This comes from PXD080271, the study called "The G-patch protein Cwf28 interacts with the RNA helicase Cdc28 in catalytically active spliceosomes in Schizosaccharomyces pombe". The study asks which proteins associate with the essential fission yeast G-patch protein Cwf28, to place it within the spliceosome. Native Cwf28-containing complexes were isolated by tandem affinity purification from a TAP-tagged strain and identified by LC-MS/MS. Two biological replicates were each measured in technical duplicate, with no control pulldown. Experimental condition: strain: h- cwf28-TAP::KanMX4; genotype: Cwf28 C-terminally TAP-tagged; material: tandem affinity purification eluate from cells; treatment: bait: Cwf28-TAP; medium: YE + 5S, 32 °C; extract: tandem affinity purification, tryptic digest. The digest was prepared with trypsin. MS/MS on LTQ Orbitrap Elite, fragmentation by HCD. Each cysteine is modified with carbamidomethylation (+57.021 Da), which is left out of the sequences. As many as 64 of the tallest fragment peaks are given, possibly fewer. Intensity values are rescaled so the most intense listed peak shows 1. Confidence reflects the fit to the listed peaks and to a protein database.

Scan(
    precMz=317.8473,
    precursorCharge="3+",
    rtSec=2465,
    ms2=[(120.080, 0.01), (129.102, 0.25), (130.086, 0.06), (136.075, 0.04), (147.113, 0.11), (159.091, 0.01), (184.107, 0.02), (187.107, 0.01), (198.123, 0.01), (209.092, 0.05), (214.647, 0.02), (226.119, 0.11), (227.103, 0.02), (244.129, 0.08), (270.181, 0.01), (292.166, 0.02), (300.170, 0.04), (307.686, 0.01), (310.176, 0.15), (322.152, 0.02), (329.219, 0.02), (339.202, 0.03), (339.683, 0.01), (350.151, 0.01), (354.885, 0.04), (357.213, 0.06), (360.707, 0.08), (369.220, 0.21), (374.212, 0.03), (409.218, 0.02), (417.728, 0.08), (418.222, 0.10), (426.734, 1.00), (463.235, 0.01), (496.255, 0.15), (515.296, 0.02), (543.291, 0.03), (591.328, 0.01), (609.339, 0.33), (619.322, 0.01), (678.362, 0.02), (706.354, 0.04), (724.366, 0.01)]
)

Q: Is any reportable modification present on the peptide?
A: No.

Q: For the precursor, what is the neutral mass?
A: It is 950.520 Da, since (m/z − 1.00728) × 3 gives that value.

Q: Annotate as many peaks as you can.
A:
mz,ion
129.102,y1-H2O+
130.086,y1-NH3+
136.075,imm. Y
147.113,y1+
159.091,imm. W
187.107,a2+
244.129,DK internal
292.166,y2-H2O+
300.170,LW internal
310.176,y2+
322.152,WY-CO internal
350.151,WY internal
357.213,DKL internal
360.707,y5-NH3++
369.220,y5++
417.728,y6-H2O++
418.222,y6-NH3++
426.734,y6++
463.235,LWY internal
496.255,y3+
543.291,DKLW internal
591.328,y4-H2O+
609.339,y4+

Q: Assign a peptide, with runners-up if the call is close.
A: VDKLWYK
Estimated confidence: firm

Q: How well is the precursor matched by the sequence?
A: Error -2.6 ppm vs. calculated m/z 317.8481.

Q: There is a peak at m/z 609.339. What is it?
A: For m/z 609.339, the assignment is y4+: the last 4 residues (LWYK), charge 1+.

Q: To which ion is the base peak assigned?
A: m/z 426.734 is y6++: the last 6 residues (DKLWYK), charge 2+.